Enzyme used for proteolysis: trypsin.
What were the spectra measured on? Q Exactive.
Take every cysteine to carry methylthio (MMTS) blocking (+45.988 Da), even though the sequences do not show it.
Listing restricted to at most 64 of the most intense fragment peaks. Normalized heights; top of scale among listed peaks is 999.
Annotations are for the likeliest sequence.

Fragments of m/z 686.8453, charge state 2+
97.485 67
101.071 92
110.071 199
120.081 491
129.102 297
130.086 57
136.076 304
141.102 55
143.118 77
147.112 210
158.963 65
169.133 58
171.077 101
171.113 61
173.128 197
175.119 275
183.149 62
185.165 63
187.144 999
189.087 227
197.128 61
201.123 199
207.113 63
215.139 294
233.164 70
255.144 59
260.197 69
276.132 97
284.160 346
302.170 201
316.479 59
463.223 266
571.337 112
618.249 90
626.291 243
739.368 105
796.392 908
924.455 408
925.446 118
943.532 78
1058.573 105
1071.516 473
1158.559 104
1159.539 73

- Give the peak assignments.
  175.119 (y1); 463.223 (y4); 626.291 (y5); 739.368 (y6); 796.392 (y7); 924.455 (y8); 1071.516 (y9); 189.087 (b2); 302.170 (b3); 171.077 (b2-H2O); 284.160 (b3-H2O); 143.118 (GL-CO internal); 171.113 (GL internal); 173.128 (SI-CO internal); 201.123 (SI internal); 276.132 (FQ internal); 101.071 (imm Q); 120.081 (imm F); 136.076 (imm Y)

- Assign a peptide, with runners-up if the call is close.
  TSIFQGLYSSNR [confident, 99%]